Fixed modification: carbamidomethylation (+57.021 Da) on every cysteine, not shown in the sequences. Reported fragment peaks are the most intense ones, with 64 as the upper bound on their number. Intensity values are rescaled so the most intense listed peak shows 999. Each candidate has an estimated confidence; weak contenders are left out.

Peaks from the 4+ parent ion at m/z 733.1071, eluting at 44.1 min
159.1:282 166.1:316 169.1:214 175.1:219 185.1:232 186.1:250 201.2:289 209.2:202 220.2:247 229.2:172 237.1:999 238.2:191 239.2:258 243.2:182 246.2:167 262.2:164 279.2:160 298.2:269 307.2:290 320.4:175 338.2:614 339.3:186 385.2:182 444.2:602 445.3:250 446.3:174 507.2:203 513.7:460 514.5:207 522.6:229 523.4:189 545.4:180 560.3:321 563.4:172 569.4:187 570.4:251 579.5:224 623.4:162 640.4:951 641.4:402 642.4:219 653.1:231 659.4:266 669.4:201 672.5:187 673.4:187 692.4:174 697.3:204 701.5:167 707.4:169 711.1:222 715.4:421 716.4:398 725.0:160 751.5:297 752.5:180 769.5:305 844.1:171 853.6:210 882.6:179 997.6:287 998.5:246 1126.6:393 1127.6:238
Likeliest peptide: VHTPANATHDIFGTGQGVEDIEPVHCK - 99%
Monoisotopic mass: 2928.3825 Da; Error: +5.7 ppm; Backbone bonds with an ion: 11 of 26; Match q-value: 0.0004; Protein match: Flagellum targeting protein kharon1 (Tb10.6k15.1500, Q38A80); Organism: Trypanosoma brucei; Order not fixed by the main ion series: V1-H2, P4-I11, G13-V18, P23-V24, C26-K27
Interpreted peaks: a2 = 209.2 | b2 = 237.1 | y2 = 307.2 | b3 = 338.2 | y6^2 = 385.2 | y3 = 444.2 | y3 13C = 445.3 | b11^2 = 579.5 | y5-NH3 = 623.4 | y5 = 640.4 | y5 13C = 641.4 | b12^2 = 653.1 | b13-H2O^2 = 672.5 | b15-H2O^2 or y6-H2O = 751.5 | y6 = 769.5 | b17-H2O^2 = 844.1 | y7 = 882.6 | y8 = 997.6 | y9 = 1126.6 | y9 13C = 1127.6

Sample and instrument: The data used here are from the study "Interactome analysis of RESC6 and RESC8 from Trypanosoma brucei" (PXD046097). In terms of species, the sample is from Trypanosoma brucei. Sample details: strain: procyclic form 29-13; material: mitochondrial extract; extract: streptavidin pulldown of biotinylated proteins; genotype: parental (no TurboID). Digestion was done with trypsin. Mass spectrometer: Orbitrap Fusion Lumos. Fragmentation method: HCD. MS2 resolution: low (0.5 m/z tolerance).